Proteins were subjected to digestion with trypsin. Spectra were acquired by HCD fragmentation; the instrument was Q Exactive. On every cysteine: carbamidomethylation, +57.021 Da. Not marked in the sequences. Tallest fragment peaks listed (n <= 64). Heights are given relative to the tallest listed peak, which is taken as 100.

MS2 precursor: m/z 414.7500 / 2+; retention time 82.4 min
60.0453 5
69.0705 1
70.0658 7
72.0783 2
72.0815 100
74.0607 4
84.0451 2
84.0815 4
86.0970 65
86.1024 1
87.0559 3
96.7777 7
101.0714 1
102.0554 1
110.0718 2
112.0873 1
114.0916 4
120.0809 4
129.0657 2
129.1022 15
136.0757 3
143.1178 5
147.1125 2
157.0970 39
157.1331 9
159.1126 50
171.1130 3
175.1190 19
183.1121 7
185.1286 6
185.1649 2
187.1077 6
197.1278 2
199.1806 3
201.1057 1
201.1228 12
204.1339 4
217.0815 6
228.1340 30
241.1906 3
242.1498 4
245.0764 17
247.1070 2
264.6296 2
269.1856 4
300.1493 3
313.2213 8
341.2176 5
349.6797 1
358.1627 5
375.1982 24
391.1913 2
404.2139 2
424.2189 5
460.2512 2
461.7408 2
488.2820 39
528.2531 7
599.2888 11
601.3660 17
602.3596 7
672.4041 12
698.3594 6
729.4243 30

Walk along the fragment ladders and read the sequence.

Precursor neutral mass is 827.485 Da (m/z 414.7500, charge state 2+).

y series from the C-terminal end, starting value H2O + H+ (19.018):
y1 175.1190: +156.1012 = R
y3 375.1982: +200.0792 = maybe A + E; order not shown
y4 488.2820: +113.0838 = L/I
y5 601.3660: +113.0840 = L/I
y6 672.4041: +71.0381 = A
y7 729.4243: +57.0202 = G
Taking the last y ion from MH+ leaves 99.07 = V

b ladder (N-terminus first), start = proton (1.007):
b(n) 157.0970: +156.0897 = maybe R, or G + V; order not shown
b(n) 228.1340: +71.0370 = A
b(n) 341.2176: +113.0836 = L/I

Sequence with mass gaps: VGALL[200.0792 Da]R. Leu and Ile weigh the same, so both are written L.

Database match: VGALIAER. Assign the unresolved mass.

The gap of 200.0792 is AE, calculated 200.080.
Its calculated mass is 827.487 Da, and the precursor gives 827.485.

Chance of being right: 99%
Fragment ions:
ion	m/z
V immonium	72.0815
E-H2O immonium	84.0451
L/I immonium	86.0970
GA-CO internal	101.0714
E immonium	102.0554
R-NH3 immonium	112.0873
GA internal	129.0657
a2	129.1022
b2	157.0970
AL-CO internal	157.1331
y1	175.1190
AL internal	185.1286
b3	228.1340
GAL internal	242.1498
a4	313.2213
b4	341.2176
y3	375.1982
y4	488.2820
y5	601.3660
y6	672.4041
y7	729.4243